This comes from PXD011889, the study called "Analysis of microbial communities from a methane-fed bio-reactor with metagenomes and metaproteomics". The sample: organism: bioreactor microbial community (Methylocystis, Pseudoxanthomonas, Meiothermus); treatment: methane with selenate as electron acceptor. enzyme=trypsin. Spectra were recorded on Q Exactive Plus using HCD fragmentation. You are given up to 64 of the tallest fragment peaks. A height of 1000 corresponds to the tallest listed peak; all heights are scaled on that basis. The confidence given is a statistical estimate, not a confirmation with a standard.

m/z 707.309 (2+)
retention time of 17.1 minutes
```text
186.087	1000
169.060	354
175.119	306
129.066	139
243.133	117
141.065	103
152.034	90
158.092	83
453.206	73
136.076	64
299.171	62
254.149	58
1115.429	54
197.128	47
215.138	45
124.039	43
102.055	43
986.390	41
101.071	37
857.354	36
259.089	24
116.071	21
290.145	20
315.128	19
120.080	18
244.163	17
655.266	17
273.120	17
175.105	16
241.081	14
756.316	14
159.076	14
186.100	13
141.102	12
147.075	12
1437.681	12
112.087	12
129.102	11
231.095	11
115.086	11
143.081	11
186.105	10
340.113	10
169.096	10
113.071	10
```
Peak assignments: 101.071 -> imm Q, 102.055 -> imm E, 112.087 -> imm R-NH3, 136.076 -> imm Y, 158.092 -> a2, 169.060 -> b2-NH3, 175.119 -> y1, 186.087 -> b2, 215.138 -> internal-IE-CO, 231.095 -> internal-ET, 241.081 -> internal-EE-H2O, 243.133 -> internal-IE, 259.089 -> internal-EE, 273.120 -> y2-NH3, 290.145 -> y2, 299.171 -> b3, 453.206 -> y3, 655.266 -> y5, 756.316 -> y6, 857.354 -> y7, 986.390 -> y8, 1115.429 -> y9
Putative peptide: GQIEETTSDYDR
Match probability: 99%
Modified residues: none
Calculated monoisotopic mass: 1412.6056 Da
Share of listed intensity explained: 78%
Cleavages seen: 9 of 11
Observed mass: 1412.603 Da